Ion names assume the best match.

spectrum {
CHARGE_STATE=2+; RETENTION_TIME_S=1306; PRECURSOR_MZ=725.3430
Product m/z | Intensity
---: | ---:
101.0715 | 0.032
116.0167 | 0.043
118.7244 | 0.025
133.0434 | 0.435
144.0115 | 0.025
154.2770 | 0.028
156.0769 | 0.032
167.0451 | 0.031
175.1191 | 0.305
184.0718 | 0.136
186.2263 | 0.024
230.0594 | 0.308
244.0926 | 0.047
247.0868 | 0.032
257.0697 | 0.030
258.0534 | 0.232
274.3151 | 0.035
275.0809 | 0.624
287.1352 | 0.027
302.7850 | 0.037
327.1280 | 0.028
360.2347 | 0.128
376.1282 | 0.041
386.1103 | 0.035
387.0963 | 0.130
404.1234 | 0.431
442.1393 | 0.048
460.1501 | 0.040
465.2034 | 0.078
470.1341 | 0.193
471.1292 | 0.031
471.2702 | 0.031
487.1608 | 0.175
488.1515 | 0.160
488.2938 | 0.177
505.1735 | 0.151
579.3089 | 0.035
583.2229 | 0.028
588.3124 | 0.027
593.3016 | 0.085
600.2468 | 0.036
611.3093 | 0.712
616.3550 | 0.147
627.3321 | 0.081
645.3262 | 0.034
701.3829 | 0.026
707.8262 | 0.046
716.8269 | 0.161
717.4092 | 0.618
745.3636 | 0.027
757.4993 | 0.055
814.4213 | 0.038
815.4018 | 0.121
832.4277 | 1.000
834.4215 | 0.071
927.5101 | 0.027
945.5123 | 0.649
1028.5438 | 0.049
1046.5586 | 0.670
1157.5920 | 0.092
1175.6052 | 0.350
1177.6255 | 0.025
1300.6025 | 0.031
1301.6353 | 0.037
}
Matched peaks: 832.4277 (y6+) | 1046.5586 (y8+) | 945.5123 (y7+) | 275.0809 (b2+) | 133.0434 (a1+) | 404.1234 (b3+) | 1175.6052 (y9+) | 175.1191 (y1+) | 258.0534 (b2-NH3+) | 488.2938 (y3+) | 487.1608 (b4-H2O+) | 716.8269 (parent-NH3++) | 505.1735 (b4+) | 616.3550 (y4+) | 387.0963 (b3-NH3+) | 360.2347 (y2+) | 815.4018 (y6-NH3+) | 1157.5920 (y9-H2O+) | 1028.5438 (y8-H2O+) | 244.0926 (int. NE) | 376.1282 (a3+) | 814.4213 (y6-H2O+) | 600.2468 (b5-H2O+) | 386.1103 (b3-H2O+) | 645.3262 (y10++) | 101.0715 (Imm-Q) | 247.0868 (a2+) | 471.2702 (y3-NH3+) | 257.0697 (b2-H2O+) | 927.5101 (y7-H2O+)
Possible identities:
* C[Carbamidomethyl]NETLDTQQK[Carbamidomethyl]R 90%
Modified residues: carbamidomethylation on C1 and carbamidomethylation on K10 | Matched intensity: 66% | Bonds covered: 9 of 10

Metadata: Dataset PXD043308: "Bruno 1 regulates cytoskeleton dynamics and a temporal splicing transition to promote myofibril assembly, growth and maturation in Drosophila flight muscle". The sample derives from Drosophila melanogaster. Conditions of this sample: material: flight muscle. Protease for the digest: trypsin. Acquisition: HCD on Q Exactive HF.